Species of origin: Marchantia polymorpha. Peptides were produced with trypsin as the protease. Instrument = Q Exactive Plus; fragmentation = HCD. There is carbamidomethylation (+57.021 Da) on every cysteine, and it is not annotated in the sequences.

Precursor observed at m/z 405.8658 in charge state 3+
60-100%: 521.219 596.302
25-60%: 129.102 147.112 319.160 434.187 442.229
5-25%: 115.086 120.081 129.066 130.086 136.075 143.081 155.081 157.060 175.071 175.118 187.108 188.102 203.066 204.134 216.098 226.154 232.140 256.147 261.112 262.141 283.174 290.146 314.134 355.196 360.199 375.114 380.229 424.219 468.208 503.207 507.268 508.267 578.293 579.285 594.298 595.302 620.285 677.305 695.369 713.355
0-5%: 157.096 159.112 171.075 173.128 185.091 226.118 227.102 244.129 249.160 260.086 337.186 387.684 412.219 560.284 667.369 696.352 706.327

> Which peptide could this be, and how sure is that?
KPESPGVSDGDK (99%)

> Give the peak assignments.
147.11 → y1
262.14 → y2
319.16 → y3
434.19 → y4
521.22 → y5
261.11 → y5++
620.29 → y6
677.31 → y7
387.68 → y8++
226.15 → b2
355.20 → b3
442.23 → b4
596.30 → b6
695.37 → b7
129.10 → y1-H2O
130.09 → y1-NH3
244.13 → y2-H2O
503.21 → y5-H2O
337.19 → b3-H2O
424.22 → b4-H2O
578.29 → b6-H2O
155.08 → int. PG
157.10 → int. GV
159.11 → int. VS-CO
175.07 → int. SD-CO
185.09 → int. SP
187.11 → int. VS
203.07 → int. SD
227.10 → int. PE
260.09 → int. SDG
314.13 → int. PES
375.11 → int. SDGD
468.21 → int. PESPG

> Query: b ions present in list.
b2, b3, b4, b6 and b7.